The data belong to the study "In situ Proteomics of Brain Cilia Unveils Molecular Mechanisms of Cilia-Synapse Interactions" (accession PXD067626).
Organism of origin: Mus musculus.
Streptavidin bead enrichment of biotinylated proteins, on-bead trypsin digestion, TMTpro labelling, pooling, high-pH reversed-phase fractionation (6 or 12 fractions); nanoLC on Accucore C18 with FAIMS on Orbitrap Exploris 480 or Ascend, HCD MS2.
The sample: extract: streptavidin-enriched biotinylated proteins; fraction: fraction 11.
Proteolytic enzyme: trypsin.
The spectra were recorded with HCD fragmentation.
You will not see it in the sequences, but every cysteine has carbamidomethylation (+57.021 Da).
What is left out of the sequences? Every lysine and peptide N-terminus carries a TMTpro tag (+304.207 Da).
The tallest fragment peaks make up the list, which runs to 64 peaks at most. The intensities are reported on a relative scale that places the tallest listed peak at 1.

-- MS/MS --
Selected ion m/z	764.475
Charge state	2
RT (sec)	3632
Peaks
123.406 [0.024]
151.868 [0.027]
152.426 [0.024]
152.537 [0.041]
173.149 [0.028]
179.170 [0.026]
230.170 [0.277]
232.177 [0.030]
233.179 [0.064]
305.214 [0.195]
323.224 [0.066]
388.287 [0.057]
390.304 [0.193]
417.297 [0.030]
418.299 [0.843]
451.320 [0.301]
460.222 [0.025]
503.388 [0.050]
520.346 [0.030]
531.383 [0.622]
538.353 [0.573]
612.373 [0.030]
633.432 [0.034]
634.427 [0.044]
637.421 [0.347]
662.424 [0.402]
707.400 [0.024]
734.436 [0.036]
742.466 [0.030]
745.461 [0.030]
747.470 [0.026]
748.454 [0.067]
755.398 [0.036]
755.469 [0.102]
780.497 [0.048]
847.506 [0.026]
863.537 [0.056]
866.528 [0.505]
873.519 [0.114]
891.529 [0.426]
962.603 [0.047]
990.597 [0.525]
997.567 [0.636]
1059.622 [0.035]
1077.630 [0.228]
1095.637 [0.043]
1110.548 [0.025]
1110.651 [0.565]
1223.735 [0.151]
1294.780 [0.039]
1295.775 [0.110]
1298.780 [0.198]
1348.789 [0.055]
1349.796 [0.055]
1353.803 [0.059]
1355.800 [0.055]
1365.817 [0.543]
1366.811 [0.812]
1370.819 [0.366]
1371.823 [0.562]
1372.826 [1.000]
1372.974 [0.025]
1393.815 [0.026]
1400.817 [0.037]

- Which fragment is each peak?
  451.320: y1 +K; 538.353: y2 +S; 637.421: y3 +V; 866.528: y5 +TQ; 997.567: y6 +M; 1110.651: y7 +I; 418.299: b1 +L; 531.383: b2 +I; 662.424: b3 +M; 891.529: b5 +TQ; 990.597: b6 +V; 1077.630: b7 +S; 520.346: y2-H2O; 747.470: y4-H2O; 748.454: y4-NH3; 745.461: b4-H2O; 873.519: b5-H2O; 1059.622: b7-H2O; 390.304: a1; 503.388: a2; 634.427: a3; 863.537: a5; 962.603: a6; 755.469: precursor-H2O++; 460.222: int MTQV; 305.214: whole tag

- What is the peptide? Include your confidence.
  1) LIMTQVSK (0.98)

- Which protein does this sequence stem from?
  Glypican-3 (Gpc3, Q8CFZ4), residues 213 to 220.

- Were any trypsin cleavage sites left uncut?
  None.

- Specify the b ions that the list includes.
  b1, b2, b3, b5, b6 and b7.